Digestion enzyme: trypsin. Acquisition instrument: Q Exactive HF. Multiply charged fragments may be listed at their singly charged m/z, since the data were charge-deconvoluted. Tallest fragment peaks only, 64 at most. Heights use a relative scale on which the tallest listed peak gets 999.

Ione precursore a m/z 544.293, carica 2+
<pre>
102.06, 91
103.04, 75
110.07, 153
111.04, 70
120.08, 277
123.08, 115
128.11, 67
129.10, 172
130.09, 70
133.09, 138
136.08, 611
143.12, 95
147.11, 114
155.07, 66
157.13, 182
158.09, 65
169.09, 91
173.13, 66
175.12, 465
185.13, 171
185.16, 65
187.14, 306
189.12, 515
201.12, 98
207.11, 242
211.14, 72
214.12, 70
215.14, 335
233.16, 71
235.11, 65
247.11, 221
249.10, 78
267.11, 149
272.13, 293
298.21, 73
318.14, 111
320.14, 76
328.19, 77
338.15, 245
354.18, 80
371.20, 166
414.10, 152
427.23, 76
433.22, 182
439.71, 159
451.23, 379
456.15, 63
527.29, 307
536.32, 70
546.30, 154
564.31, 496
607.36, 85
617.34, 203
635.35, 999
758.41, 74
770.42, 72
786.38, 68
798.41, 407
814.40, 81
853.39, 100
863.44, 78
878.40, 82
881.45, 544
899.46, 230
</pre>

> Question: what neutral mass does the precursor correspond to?
1086.571 Da, the result of (m/z minus 1.00728) times 2.

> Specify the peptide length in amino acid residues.
A total of 10 residues.

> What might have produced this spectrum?
EHALLAYTLG
Est. probability: 0.99

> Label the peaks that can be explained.
  635.35 b6
  136.08 Y immonium
  881.45 b8-H2O
  189.12 y2
  564.31 b5
  798.41 b7
  451.23 b4
  215.14 internal TL
  187.14 internal TL-CO
  338.15 b3
  207.11 internal AY-CO
  899.46 b8
  617.34 b6-H2O
  157.13 internal AL-CO
  433.22 b4-H2O
  185.13 internal AL
  546.30 b5-H2O
  110.07 H immonium
  267.11 b2
  102.06 a1
  607.36 a6
  249.10 b2-H2O
  320.14 b3-H2O
  298.21 internal ALL
  770.42 a7
  536.32 a5
  235.11 internal AY